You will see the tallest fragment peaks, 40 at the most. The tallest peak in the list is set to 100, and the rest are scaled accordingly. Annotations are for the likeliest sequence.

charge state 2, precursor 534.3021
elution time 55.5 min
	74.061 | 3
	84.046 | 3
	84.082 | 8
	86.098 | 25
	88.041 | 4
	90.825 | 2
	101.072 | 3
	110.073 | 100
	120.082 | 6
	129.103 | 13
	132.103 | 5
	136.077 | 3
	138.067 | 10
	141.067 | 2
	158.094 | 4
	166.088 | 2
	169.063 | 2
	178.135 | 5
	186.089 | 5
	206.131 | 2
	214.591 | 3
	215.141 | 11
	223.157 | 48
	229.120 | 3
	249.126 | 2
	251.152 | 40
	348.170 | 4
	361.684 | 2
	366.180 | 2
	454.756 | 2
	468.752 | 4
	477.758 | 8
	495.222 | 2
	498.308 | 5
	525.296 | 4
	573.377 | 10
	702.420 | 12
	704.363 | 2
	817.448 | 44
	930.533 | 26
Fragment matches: 132.103 (y1 +L), 573.377 (y5), 702.420 (y6 +E), 817.448 (y7 +D), 930.533 (y8 +L), 251.152 (b2 +HL), 366.180 (b3 +D), 495.222 (b4 +E), 361.684 (b6(2+) +AR), 468.752 (b8(2+) +TL), 348.170 (b3-H2O), 223.157 (a2), 525.296 (p-H2O(2+)), 215.141 (int. TL), 229.120 (int. LD), 74.061 (imm T), 84.046 (imm E-H2O), 86.098 (imm L/I), 88.041 (imm D), 110.073 (imm H)
Candidates:
1. HLDEARTLL (0.99)
Elemental formula: C46H78N14O15
Share of listed intensity explained: 79%
Cleavages seen: 6 of 8
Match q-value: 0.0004
Stretches of unproven order: A5-R6, T7-L8

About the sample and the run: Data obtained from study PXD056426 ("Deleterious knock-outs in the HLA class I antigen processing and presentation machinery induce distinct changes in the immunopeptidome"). This sample is of Homo sapiens origin. Recorded for this sample: strain: HAP1; material: cultured cells; extract: HLA class I immunopeptides (W6/32 immunoprecipitation). Keep in mind that nobody digested this sample with a protease before measuring it. Instrument and fragmentation method: Q Exactive HF, HCD.